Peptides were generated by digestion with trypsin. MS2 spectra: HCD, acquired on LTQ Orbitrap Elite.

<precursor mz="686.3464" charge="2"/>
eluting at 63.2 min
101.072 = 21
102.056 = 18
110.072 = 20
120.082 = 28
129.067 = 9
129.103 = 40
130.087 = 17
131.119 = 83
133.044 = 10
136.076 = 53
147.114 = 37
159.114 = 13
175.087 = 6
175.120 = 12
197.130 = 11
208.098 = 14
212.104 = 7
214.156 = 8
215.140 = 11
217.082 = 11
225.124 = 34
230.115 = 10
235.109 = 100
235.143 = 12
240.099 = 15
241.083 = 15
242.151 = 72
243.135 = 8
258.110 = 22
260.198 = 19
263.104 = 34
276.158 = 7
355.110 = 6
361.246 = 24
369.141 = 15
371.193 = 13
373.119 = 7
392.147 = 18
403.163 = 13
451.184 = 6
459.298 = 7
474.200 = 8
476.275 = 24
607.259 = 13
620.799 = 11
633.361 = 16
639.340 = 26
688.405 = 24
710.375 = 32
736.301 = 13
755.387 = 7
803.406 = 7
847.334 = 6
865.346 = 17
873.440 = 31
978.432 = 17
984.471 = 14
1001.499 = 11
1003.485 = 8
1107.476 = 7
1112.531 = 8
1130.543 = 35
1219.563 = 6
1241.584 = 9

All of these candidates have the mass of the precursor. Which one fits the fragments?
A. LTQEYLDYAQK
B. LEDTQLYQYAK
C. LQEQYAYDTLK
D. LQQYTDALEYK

Option C.

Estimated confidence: 0.99
Fragment annotation: b2 at 242.151, imm Y at 136.076, y1-H2O at 129.103, y1 at 147.114, y9 at 1130.543, b2-NH3 at 225.124, y6 at 710.375, y7 at 873.440, y5 at 639.340, y4 at 476.275, y3 at 361.246, imm Q at 101.072, y2 at 260.198, imm E at 102.056, y1-NH3 at 130.087, y8-NH3 at 984.471, b3 at 371.193, y10-H2O++ at 620.799, y8 at 1001.499, y10-NH3 at 1241.584, y9-H2O at 1112.531, a2 at 214.156, int. AYDT at 451.184
Likely interfering peptide: DFELEESDEEK (2+), giving b2 at 263.104, y2 at 276.158, b3 at 392.147, y5 at 607.259, y6 at 736.301, y7 at 865.346, y8 at 978.432, y9 at 1107.476